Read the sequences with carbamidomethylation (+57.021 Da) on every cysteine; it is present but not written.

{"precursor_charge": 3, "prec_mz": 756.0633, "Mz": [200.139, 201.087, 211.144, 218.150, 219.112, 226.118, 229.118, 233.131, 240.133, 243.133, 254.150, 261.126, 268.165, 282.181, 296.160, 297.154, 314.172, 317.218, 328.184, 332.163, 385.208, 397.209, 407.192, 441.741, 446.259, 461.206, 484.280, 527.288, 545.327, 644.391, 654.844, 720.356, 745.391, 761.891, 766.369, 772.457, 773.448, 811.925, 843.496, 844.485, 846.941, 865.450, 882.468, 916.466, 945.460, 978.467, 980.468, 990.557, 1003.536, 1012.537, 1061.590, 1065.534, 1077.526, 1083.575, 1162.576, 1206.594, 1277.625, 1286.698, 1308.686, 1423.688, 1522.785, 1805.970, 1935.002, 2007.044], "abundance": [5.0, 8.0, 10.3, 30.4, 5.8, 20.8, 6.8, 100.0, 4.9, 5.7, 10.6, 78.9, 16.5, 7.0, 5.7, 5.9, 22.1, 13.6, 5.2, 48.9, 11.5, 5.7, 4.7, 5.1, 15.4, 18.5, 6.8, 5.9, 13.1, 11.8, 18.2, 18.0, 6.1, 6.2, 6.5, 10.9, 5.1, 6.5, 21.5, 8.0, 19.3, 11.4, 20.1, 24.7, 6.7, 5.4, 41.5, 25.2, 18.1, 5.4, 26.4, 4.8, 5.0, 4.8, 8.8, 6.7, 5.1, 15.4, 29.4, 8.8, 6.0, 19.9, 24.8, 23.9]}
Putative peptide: M(+15.99)LAELAVVDPQAFAQVVEVAK + a sodium ion in place of a proton (+21.982 Da) (site open)
Posterior probability: 0.90
Other possibilities: -
Protein: Large ribosomal subunit protein bL20 (rplT, B1XIQ9); Position in protein: 94-114
Labelled peaks:
200.139 y2-H2O
201.087 internal AE
218.150 y2
219.112 internal AF
226.118 internal PQ
229.118 internal VE
233.131 a2
243.133 internal EL
261.126 b2
268.165 b3-CH4SO
296.160 internal LAE-H2O
297.154 internal PQA
314.172 internal LAE
317.218 y3
328.184 internal VVE
332.163 b3
385.208 internal AELA
397.209 b4-CH4SO
407.192 internal AVVD(+21.98)
446.259 y4
461.206 b4
545.327 y5
644.391 y6
761.891 y14²⁺
772.457 y7
843.496 y8
846.941 y16²⁺
916.466 b9-CH4SO
980.468 b9
990.557 y9
1003.536 y19²⁺
1061.590 y10
1077.526 b10
1286.698 y12
1423.688 b13
1522.785 y14
1805.970 y17
1935.002 y18

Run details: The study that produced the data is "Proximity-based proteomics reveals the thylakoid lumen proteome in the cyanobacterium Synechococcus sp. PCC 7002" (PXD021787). Organisms in this study: Synechococcus sp. and Picosynechococcus sp. PCC 7002. Sample details: strain: PCC 7002; material: cells; medium: A+ medium, 37 °C, continuous light; treatment: biotin-phenol 2.5 mM 30 min then H2O2 10 mM 1 min (APEX2 labelling); extract: streptavidin enrichment of biotinylated proteins, on-bead trypsin digest. Protease used: trypsin. Note that the instrument was Q Exactive HF-X. The peak lists were processed by MaxQuant, which moves fragments of known charge to their 1+ m/z.